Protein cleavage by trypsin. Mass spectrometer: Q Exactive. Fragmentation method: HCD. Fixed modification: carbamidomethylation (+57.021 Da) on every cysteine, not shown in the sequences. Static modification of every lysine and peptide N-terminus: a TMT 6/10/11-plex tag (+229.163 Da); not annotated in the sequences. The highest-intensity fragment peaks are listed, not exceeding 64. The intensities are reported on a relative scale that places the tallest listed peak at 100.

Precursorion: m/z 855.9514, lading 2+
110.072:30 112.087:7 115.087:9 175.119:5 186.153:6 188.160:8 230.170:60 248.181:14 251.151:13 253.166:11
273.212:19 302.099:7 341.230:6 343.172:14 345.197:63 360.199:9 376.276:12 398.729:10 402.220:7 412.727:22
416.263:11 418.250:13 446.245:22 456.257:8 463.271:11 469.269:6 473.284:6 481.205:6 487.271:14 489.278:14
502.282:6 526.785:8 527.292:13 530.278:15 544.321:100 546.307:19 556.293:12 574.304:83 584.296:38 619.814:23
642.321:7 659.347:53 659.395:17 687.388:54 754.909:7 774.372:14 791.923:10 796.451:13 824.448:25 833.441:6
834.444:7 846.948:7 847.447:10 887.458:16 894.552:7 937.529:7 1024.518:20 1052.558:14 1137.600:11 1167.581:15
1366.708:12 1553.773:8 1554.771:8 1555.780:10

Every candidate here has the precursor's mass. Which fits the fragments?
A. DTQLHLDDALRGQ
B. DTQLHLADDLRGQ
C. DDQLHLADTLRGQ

Final answer: A, DTQLHLDDALRGQ. The b and y ions that match come to 21 for A, 15 for B and 5 for C.

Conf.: high
Identified fragments: 544.321 y5, 574.304 b3, 345.197 b1, 230.170 whole tag, 687.388 b4, 659.347 y6, 584.296 b8(2+), 110.072 Imm-H, 824.448 b5, 619.814 b9(2+), 446.245 b2, 1024.518 y9, 546.307 a3, 659.395 a4, 887.458 y8, 1167.581 b8, 1052.558 b7, 343.172 y3-NH3, 774.372 y7, 251.151 int LH, 527.292 y5-NH3, 418.250 a2, 796.451 a5, 1366.708 y12, 556.293 b3-H2O, 1137.600 y10, 847.447 precursor-NH3(2+), 360.199 y3, 526.785 b7(2+), 456.257 y4-NH3, 642.321 y6-NH3, 937.529 b6, 846.948 precursor-H2O(2+), 302.099 int DDA, 112.087 Imm-R-NH3, 341.230 int ALR, 473.284 y4, 481.205 int HLDD, 469.269 b6(2+)